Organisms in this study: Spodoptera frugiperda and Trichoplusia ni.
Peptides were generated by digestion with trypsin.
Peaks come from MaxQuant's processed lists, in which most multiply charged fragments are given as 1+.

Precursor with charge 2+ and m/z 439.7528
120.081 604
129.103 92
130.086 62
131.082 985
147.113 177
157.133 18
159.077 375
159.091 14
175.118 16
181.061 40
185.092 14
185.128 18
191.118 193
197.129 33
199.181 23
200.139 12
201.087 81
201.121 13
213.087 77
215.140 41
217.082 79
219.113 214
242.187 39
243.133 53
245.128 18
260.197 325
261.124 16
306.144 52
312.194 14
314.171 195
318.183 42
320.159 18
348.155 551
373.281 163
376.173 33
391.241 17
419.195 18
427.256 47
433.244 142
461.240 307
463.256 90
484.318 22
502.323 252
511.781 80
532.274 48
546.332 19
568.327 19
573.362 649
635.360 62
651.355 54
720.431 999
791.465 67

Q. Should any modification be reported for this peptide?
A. No reportable modification.

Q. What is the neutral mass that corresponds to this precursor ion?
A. M = (m/z − 1.00728) × 2 = 877.491 Da.

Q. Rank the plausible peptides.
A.
* SAFAEIIK 99%

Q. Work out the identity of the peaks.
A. imm(F) 120.081, y1-H2O 129.103, y1-NH3 130.086, a2 131.082, y1 147.113, b2 159.077, int AF-CO 191.118, int AE 201.087, int EI-CO 215.140, int AF 219.113, y2-H2O 242.187, int EI 243.133, y2 260.197, b3 306.144, int AEI 314.171, int FAE 348.155, y3 373.281, int AFAE 419.195, int AEII 427.256, int FAEI 461.240, y4-H2O 484.318, y4 502.323, y5 573.362, y6 720.431, y7 791.465

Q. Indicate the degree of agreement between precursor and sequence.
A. From the calculated m/z, 439.7527, an error of +0.1 ppm follows.